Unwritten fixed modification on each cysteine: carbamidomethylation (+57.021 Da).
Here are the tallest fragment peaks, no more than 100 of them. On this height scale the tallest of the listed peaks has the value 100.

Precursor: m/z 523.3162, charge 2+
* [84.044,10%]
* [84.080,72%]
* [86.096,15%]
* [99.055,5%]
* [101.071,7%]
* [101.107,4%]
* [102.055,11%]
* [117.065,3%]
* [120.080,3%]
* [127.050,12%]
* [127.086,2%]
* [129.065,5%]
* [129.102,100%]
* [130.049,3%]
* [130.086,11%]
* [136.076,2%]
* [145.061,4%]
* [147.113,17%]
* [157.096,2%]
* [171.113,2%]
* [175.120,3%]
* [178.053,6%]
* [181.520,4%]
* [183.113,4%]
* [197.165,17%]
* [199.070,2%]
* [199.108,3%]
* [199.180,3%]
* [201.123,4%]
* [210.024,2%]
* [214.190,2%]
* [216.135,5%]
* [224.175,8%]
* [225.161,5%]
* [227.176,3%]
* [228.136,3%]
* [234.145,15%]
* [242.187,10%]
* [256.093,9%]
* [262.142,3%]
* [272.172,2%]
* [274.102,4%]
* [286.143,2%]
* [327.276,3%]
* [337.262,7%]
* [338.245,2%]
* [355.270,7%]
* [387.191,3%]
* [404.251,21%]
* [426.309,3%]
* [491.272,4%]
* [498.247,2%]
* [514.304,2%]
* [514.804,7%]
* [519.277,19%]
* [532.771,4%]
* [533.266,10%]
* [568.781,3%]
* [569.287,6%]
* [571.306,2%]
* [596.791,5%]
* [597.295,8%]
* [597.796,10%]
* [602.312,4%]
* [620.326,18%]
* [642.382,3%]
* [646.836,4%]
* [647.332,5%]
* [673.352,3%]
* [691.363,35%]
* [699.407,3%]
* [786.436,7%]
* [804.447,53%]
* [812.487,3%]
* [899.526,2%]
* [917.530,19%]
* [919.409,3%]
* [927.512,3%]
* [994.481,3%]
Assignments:
147.11	y1
234.15	y2
404.25	y4
519.28	y5
620.33	y6
691.36	y7
804.45	y8
917.53	y9
242.19	b2
355.27	b3
426.31	b4
642.38	b6
699.41	b7
812.49	b8
899.53	b9
129.10	y1-H2O
130.09	y1-NH3
216.14	y2-H2O
602.31	y6-H2O
673.35	y7-H2O
786.44	y8-H2O
224.18	b2-H2O
225.16	b2-NH3
337.26	b3-H2O
338.25	b3-NH3
101.11	a1
214.19	a2
327.28	a3
514.80	prec-NH3++
171.11	int(GL)
183.11	int(LS-H2O)
199.18	int(LI-CO)
201.12	int(LS)
227.18	int(LI)
256.09	int(TN(+0.98)G-H2O)
274.10	int(TN(+0.98)G)
286.14	int(N(+0.98)GL)
84.08	imm(K-NH3)
86.10	imm(L/I)
Best candidate: KLIATN(+0.98)GLSK (99%)
Calculated monoisotopic mass: 1044.6179 Da
Mass error: -0.1 ppm
Bond coverage: 9 of 9
Species: Pisum sativum
Observed mass: 1044.618 Da
Residues the ladder does not order: none

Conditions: The analysed material came from Lathyrus oleraceus. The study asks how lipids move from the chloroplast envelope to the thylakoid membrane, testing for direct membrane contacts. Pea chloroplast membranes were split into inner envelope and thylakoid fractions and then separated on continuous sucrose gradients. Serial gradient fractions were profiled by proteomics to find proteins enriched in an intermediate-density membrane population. Experimental condition: material: chloroplast membrane fraction; extract: sucrose gradient membrane fraction, in-gel tryptic digest. Digestion: trypsin. Spectra were acquired on Orbitrap Eclipse.